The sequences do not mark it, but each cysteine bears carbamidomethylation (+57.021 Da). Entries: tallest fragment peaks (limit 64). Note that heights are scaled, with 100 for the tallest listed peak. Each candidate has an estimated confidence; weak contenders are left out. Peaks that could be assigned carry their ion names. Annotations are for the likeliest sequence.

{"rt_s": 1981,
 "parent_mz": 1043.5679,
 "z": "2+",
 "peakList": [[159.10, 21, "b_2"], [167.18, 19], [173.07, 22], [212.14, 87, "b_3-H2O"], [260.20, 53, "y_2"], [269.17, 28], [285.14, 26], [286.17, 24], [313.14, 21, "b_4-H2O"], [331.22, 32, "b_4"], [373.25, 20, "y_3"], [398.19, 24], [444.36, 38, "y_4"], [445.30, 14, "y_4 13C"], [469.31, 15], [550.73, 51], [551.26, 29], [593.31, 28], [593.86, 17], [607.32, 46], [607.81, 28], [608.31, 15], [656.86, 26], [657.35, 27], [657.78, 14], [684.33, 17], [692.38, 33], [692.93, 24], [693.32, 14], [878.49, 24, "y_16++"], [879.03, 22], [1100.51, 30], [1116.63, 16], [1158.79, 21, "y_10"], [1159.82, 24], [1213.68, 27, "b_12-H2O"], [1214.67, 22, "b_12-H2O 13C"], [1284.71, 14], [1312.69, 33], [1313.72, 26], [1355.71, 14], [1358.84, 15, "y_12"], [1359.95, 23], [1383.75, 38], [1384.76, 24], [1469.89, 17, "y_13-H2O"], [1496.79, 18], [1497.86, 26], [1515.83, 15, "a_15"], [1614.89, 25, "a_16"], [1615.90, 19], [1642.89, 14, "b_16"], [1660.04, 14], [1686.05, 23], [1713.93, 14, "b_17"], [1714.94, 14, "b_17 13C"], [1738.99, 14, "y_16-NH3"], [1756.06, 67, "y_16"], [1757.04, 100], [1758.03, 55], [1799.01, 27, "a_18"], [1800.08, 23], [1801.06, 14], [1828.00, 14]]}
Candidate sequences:
  GTATPGNEAEFRQALVALLK 90%
Elemental formula: C92H152N26O29
Theoretical neutral mass: 2085.1219 Da
Error: -0.3 ppm
Bond coverage: 7 of 19
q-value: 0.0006
Protein match: Nucleoplasmin-like domain-containing protein (CHLRE_12g551050v5, A0A2K3D658)
Taxon: Chlamydomonas reinhardtii
Residues whose order the peaks leave open: G1-T2, A3-T4, P5-E8, A9-E10, F11-V16, L19-K20

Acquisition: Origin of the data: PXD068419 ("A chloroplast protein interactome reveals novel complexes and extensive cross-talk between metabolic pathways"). The biological source of the sample is Chlamydomonas reinhardtii. Experimental condition: material: cells; genotype: expressing Venus-3xFLAG-tagged chloroplast protein; treatment: anti-FLAG affinity purification; medium: TP medium, air bubbling, 150 umol photons m-2 s-1 light; extract: FLAG pull-down eluate, in-gel tryptic digest. For digestion, trypsin was used. The instrument in this experiment was Orbitrap Fusion Lumos. Expect fragment mass errors of up to 0.5 m/z.